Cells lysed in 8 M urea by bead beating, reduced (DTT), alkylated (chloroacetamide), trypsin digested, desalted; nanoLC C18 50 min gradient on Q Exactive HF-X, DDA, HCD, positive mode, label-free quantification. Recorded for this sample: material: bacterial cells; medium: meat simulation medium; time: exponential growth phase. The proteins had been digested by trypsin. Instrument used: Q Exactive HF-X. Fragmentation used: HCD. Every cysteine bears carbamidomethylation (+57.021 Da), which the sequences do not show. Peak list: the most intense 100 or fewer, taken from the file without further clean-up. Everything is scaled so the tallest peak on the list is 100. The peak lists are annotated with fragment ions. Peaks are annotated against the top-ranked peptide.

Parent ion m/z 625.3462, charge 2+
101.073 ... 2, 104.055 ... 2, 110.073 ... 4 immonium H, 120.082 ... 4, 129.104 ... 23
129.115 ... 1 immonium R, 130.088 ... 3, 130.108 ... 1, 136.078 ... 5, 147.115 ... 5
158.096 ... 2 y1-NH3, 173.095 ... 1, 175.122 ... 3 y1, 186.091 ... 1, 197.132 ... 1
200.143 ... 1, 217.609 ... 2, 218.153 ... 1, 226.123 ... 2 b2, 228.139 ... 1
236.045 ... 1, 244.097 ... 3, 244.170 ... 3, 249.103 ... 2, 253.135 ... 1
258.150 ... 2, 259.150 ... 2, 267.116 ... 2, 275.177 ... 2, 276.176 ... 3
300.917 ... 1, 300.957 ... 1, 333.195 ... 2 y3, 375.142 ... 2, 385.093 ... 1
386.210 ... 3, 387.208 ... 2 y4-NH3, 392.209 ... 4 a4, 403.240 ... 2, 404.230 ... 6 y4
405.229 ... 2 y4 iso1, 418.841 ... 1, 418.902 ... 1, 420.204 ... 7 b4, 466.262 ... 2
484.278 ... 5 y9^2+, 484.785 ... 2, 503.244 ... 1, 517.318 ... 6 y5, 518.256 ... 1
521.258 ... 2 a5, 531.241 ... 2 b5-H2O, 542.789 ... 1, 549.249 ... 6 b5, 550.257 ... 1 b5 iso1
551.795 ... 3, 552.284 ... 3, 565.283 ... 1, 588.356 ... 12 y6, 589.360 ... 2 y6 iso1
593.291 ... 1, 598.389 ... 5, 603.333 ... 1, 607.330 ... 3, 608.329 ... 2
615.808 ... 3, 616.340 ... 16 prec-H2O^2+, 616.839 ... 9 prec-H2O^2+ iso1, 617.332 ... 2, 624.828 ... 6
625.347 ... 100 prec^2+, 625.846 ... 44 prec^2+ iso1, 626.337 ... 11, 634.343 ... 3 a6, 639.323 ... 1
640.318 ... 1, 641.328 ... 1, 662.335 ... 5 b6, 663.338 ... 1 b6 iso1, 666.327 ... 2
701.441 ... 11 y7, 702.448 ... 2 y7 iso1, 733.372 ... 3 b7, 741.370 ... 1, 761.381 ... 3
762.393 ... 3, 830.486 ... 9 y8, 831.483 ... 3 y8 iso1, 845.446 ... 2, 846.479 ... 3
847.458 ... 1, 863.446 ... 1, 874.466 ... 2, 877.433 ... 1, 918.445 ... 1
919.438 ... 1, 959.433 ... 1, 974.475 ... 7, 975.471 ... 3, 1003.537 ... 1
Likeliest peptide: KN(-17.03)GHELAIATGR
Reliability: more likely than not
Precursor neutral mass: 1248.678 Da